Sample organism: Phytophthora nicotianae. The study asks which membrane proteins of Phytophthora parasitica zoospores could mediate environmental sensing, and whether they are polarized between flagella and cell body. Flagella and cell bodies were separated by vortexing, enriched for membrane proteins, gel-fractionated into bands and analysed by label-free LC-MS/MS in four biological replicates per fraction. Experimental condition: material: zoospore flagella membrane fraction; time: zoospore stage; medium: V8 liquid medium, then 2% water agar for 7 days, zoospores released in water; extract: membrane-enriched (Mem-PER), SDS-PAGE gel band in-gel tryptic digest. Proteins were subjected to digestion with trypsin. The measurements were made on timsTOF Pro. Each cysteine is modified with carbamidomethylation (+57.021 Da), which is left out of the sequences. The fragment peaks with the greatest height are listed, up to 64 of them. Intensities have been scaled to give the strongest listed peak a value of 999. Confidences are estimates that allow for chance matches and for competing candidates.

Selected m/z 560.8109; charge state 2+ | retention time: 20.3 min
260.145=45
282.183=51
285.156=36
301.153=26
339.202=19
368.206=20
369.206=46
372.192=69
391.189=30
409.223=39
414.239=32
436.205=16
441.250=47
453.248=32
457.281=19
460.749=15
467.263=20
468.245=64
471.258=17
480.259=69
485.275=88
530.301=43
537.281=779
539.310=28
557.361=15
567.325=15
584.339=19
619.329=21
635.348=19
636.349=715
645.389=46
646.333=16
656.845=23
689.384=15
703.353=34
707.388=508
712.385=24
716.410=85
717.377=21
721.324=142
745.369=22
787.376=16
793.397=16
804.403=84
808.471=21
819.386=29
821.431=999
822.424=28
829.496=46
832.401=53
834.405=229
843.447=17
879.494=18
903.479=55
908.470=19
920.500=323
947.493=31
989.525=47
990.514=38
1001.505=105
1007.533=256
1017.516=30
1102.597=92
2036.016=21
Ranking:
1) LSVNAVGAYAR (0.99)
Modifications: none; Molecular formula: C49H81N15O15; Calculated mass: 1119.6037 Da; Mass error: +3.2 ppm; Explained intensity: 73%
Marked peaks:
* 821.431 = y8
* 537.281 = y5
* 636.349 = y6
* 707.388 = y7
* 920.500 = y9
* 1007.533 = y10
* 485.275 = b5
* 804.403 = y8-NH3
* 480.259 = y4
* 372.192 = internal-SVNA
* 468.245 = b5-NH3
* 903.479 = y9-NH3
* 282.183 = b3-H2O
* 989.525 = y10-H2O
* 409.223 = y3
* 990.514 = y10-NH3
* 285.156 = internal-VNA
* 414.239 = b4
* 301.153 = internal-SVN
* 619.329 = y6-NH3
* 467.263 = b5-H2O
* 457.281 = a5
* 584.339 = b6
* 460.749 = y9++